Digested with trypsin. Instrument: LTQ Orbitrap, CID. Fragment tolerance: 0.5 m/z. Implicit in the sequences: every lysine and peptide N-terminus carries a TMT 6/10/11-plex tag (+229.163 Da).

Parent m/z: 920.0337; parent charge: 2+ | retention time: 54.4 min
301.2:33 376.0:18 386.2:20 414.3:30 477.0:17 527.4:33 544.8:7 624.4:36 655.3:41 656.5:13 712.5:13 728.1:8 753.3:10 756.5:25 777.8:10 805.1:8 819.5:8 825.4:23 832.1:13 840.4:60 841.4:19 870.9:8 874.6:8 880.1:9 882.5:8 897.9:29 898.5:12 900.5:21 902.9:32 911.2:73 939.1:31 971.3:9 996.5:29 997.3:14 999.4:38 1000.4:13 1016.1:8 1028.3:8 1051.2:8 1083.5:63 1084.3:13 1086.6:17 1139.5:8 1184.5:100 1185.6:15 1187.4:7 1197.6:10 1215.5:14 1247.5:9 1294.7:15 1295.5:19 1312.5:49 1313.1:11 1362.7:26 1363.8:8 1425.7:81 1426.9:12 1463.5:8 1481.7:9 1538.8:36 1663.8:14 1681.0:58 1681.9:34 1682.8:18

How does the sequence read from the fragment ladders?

Given a precursor m/z of 920.0337 and a charge of 2+, the neutral mass equals 1838.053 Da.

y series, read from the C-terminus, starting from water plus a proton (19.018):
y? 624.4: +605.4 = a gap, not read here
y? 753.3: +128.9 = E
y? 840.4: +87.1 = S
y? 996.5: +156.1 = perhaps R, or G + V (order unknown)
y? 1083.5: +87.0 = S
y? 1184.5: +101.0 = T
y? 1312.5: +128.0 = Q
y? 1425.7: +113.2 = L/I
y? 1538.8: +113.1 = L/I
Delta mass, final y ion to intact peptide (MH+): 300.3 = A with the terminal +229.16

The b series is read from the N-terminus and starts from a proton (1.007):
b1 301.2: +300.2 = A with the terminal +229.16
b2 414.3: +113.1 = L/I
b3 527.4: +113.1 = L/I
b4 655.3: +127.9 = Q
b5 756.5: +101.2 = T
b7 900.5: +144.0 = perhaps G + S (order unknown)
b8 999.4: +98.9 = V
b9 1086.6: +87.2 = S
b10 1215.5: +128.9 = E
b11 1362.7: +147.2 = F
What is left from the last b ion to MH+ less water: 458.3 = perhaps K(+229.16) + T (order unknown)

The complement of y 996.5 lies 56.9 from b 900.5: G

The steps fix ALLQTSGVSEF{458.3}, where a mass stands for residues that they leave open. L = Leu or Ile.

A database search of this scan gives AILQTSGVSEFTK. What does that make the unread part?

458.3: TK[+229.1629], 458.306 by calculation
Total: 1838.056 Da calculated, 1838.053 Da from the precursor.

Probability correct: 99%
Fragment assignments: 624.4 is y3, 753.3 is y4, 840.4 is y5, 996.5 is y7, 1083.5 is y8, 1184.5 is y9, 1312.5 is y10, 1425.7 is y11, 1538.8 is y12, 301.2 is b1, 414.3 is b2, 527.4 is b3, 655.3 is b4, 756.5 is b5, 900.5 is b7, 999.4 is b8, 1086.6 is b9, 1215.5 is b10, 1362.7 is b11, 825.4 is b6-H2O, 882.5 is b7-H2O, 1197.6 is b10-H2O, 386.2 is a2, 911.2 is precursor-H2O^2, 656.5 is b4 isotope, 841.4 is y5 isotope, 997.3 is y7 isotope, 1000.4 is b8 isotope, 1084.3 is y8 isotope, 1185.6 is y9 isotope, 1363.8 is b11 isotope